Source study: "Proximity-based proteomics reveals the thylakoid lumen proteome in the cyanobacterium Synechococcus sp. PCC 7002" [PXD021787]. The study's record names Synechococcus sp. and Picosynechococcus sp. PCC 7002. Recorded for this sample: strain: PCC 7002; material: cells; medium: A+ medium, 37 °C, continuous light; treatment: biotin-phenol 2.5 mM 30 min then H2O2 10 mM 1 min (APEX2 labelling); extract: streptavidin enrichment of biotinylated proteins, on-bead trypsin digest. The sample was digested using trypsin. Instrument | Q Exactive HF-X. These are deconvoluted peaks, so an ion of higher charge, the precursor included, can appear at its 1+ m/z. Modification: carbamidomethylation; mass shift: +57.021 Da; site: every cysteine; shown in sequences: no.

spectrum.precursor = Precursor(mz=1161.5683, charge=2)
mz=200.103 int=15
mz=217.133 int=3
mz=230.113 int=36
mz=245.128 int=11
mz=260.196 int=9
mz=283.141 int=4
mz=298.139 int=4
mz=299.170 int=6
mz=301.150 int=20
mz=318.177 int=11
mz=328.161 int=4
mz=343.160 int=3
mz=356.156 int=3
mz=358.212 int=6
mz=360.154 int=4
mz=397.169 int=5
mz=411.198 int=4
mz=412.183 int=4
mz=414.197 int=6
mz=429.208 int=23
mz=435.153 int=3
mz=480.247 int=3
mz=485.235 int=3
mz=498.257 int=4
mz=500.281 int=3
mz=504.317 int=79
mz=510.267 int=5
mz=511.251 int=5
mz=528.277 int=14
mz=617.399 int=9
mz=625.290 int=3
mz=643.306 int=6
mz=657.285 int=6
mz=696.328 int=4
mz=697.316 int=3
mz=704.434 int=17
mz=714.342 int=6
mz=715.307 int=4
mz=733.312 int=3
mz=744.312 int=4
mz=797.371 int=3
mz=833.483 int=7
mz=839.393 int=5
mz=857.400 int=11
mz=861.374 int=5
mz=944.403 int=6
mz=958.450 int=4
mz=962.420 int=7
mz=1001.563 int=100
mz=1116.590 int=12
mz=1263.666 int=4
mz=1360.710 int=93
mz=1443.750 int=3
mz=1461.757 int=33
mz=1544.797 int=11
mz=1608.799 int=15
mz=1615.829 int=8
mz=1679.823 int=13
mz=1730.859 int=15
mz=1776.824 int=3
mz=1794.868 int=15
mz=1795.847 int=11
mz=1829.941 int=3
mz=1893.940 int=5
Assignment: TQAQVDAM[Oxidation]TPFDPAESLPFIK (confidence 99%)
Modifications: oxidation on M8
Molecular formula: C104H160N24O34S
Error: -1.2 ppm
Intensity explained: 90%
Cleavages seen: 16 of 20
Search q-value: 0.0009
Source protein: Uroporphyrinogen decarboxylase (hemE, B1XIF6)
Location: 106-126
Matched peaks: 260.20 y2; 504.32 y4; 617.40 y5; 704.43 y6; 833.48 y7; 1001.56 y9; 1116.59 y10; 1263.67 y11; 1360.71 y12; 1461.76 y13; 1608.80 y14; 1679.82 y15; 1794.87 y16; 1893.94 y17; 230.11 b2; 301.15 b3; 429.21 b4; 528.28 b5; 643.31 b6; 714.34 b7; 861.37 b8; 962.42 b9; 1443.75 y13-H2O; 1544.80 y14-CH4SO; 1615.83 y15-CH4SO; 1730.86 y16-CH4SO; 283.14 b3-H2O; 411.20 b4-H2O; 412.18 b4-NH3; 510.27 b5-H2O; 511.25 b5-NH3; 625.29 b6-H2O; 696.33 b7-H2O; 697.32 b7-NH3; 797.37 b8-CH4SO; 944.40 b9-H2O; 500.28 a5; 200.10 internal QA; 217.13 internal PF-CO; 245.13 internal PF; 298.14 internal PAE; 299.17 internal AQV; 328.16 internal QAQ; 343.16 internal QVD; 358.21 internal LPF; 360.15 internal PFD; 414.20 internal AQVD; 435.15 internal DAM[Oxidation]T; 498.26 internal PAESL; 657.29 internal PFDPAE